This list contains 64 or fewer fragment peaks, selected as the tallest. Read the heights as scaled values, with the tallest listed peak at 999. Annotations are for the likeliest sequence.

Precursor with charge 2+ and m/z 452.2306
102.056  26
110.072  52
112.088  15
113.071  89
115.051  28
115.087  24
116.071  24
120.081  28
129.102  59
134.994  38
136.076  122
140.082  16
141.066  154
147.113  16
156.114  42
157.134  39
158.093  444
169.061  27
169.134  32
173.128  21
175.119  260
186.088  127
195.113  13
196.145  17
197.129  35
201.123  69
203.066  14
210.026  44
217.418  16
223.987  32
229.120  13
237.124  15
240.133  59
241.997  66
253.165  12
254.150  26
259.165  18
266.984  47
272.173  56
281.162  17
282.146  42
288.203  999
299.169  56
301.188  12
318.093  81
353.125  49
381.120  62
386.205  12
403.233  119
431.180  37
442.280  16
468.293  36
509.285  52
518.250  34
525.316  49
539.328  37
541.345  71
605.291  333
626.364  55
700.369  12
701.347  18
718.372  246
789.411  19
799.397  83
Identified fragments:
112.088,immonium R-NH3
158.093,a2
169.061,b2-NH3
173.128,internal LS-CO
175.119,y1
186.088,b2
201.123,internal LS
203.066,internal SD
229.120,internal DI
281.162,b3-H2O
282.146,b3-NH3
288.203,y2
299.169,b3
318.093,internal SDD
386.205,b4
403.233,y3
431.180,internal LSDD
518.250,y4
605.291,y5
700.369,y6-H2O
701.347,y6-NH3
718.372,y6
789.411,y7
Top candidate: NALSDDIR
Estimated confidence: secure, 99%
PTMs: none; Elemental formula: C36H62N12O15; Calculated mass: 902.4458 Da; Matched intensity: 63%; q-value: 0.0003; Protein match: Putative endonuclease (A0A4D5RZI7); Organism: Ixodes scapularis; Neutral mass: 902.447 Da

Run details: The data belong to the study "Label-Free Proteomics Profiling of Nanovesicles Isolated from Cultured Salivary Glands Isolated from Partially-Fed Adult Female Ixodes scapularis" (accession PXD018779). Sample: Ixodes scapularis. The sample: material: salivary gland extracellular vesicles; time: partially fed adult female, 24 hours ex vivo culture; medium: L15C300 vesicle-free medium; extract: sucrose gradient vesicle fraction. The enzyme used for digestion was trypsin. The measurements were made on Q Exactive HF.